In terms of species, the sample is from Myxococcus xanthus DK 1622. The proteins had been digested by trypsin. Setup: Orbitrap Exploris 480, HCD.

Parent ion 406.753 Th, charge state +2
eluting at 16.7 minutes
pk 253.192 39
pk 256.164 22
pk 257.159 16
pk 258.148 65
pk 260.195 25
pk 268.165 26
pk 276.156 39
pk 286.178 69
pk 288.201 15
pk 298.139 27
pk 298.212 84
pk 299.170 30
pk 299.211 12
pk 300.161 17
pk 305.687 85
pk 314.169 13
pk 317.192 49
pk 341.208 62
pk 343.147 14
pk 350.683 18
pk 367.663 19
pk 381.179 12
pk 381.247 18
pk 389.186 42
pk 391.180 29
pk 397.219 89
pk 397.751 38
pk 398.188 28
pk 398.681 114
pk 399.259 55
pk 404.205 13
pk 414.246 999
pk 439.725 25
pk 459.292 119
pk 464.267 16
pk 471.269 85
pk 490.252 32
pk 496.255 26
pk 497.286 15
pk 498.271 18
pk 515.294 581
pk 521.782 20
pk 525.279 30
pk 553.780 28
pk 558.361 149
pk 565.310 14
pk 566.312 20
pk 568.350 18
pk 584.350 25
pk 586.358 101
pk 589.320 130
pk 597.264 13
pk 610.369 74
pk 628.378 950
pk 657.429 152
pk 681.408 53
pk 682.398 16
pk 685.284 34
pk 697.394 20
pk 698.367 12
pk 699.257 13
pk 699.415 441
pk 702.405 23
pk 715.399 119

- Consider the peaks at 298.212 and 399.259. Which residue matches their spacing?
  The peaks are 101.047 apart, matching threonine (T) with residue mass 101.048.

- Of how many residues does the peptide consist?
  8 residues.

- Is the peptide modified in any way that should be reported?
  Nope.

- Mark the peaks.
  y3 = 317.192, y4 = 414.246, y5 = 515.294, y5++ = 258.148, y6 = 628.378, y7 = 699.415, b3 = 298.212, b4 = 399.259, y3-NH3 = 300.161, y4-NH3 = 397.219, y5-H2O = 497.286, y5-NH3 = 498.271, y6-H2O = 610.369, y6-H2O++ = 305.687, y7-H2O = 681.408, y7-NH3 = 682.398, y7-H2O++ = 341.208, b4-H2O = 381.247, parent-H2O++ = 397.751, ALT-H2O internal = 268.165, ALT internal = 286.178

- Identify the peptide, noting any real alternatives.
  {"LALTPAAR": "secure"}

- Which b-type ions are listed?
  b3 and b4.

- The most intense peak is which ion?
  At m/z 414.246 the ion is y4, which denotes the last 4 residues (PAAR), charge 1+.